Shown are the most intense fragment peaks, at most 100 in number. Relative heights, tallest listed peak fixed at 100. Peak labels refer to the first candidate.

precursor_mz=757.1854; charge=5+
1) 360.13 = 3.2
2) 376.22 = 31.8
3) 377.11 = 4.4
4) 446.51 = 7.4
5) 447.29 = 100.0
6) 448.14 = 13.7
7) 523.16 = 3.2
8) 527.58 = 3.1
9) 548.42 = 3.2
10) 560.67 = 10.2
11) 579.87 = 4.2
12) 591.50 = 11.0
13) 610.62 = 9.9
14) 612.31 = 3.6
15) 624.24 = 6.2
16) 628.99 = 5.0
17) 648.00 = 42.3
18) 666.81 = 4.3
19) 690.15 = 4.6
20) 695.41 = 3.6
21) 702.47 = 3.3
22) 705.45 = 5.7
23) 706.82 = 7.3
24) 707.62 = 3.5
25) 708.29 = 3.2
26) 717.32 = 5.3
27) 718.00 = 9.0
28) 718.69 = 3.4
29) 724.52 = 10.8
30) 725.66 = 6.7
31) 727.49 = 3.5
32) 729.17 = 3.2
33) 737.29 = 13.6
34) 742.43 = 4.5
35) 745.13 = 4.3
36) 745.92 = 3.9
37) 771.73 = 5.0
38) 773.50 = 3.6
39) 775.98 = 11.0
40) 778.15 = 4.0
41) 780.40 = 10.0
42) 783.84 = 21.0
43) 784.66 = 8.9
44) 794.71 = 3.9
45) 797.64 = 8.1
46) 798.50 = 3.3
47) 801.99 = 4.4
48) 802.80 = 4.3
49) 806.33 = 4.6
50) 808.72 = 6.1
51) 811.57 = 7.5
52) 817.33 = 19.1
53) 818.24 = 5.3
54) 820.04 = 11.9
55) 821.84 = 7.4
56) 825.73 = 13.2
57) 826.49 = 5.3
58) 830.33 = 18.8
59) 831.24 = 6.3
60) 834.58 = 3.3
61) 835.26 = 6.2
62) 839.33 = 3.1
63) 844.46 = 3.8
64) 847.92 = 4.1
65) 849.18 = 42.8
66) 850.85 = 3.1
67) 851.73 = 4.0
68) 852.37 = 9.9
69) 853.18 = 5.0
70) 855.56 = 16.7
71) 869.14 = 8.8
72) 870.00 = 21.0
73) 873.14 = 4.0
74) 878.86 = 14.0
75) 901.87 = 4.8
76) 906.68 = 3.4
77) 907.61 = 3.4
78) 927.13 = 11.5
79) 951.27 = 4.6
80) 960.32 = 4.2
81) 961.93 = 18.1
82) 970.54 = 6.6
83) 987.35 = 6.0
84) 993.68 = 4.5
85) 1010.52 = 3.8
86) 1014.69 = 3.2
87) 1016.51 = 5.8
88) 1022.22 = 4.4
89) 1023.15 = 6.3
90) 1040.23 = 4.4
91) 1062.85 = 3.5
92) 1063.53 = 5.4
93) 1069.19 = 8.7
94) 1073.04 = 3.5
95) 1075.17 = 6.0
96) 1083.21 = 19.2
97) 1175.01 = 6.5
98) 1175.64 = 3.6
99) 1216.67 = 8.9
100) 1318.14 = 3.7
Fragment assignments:
y1 376.22
y1 isotope 377.11
y2 447.29
y2 isotope 448.14
b10-H3PO4^2 591.50
b11-H3PO4^2 648.00
b12-H3PO4^2 705.45
b5 780.40
b13^2 820.04
b15^2 927.13
y8-NH3 1016.51
y18^2 1023.15
b18^2 1083.21
b20^2 1175.01
b21-H2O^2 1216.67
Ranked matches:
  [TMT6plex]-HLSNVSSTGS[Phospho]IDMVDSPQLATLADEVSASLAK[TMT6plex] [40%]
  [TMT6plex]-HLSNVSS[Phospho]TGSIDMVDSPQLATLADEVSASLAK[TMT6plex] [20%]
  [TMT6plex]-HLSNVSST[Phospho]GSIDMVDSPQLATLADEVSASLAK[TMT6plex] [15%]
  [TMT6plex]-HLSNVS[Phospho]STGSIDMVDSPQLATLADEVSASLAK[TMT6plex] [15%]
The peaks do not settle the modification site.
Species: Mus musculus; Neutral mass: 3780.891 Da

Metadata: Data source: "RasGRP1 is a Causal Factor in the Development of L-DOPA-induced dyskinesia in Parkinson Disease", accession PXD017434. Sample organism: Mus musculus. The sample: material: striatum; treatment: L-DOPA; extract: phosphopeptide enrichment (Fe-NTA). Cleavage enzyme: trypsin. Instrument used: Orbitrap Fusion. Fragmentation used: CID. Low-resolution MS/MS; allow 0.5 m/z on fragment masses.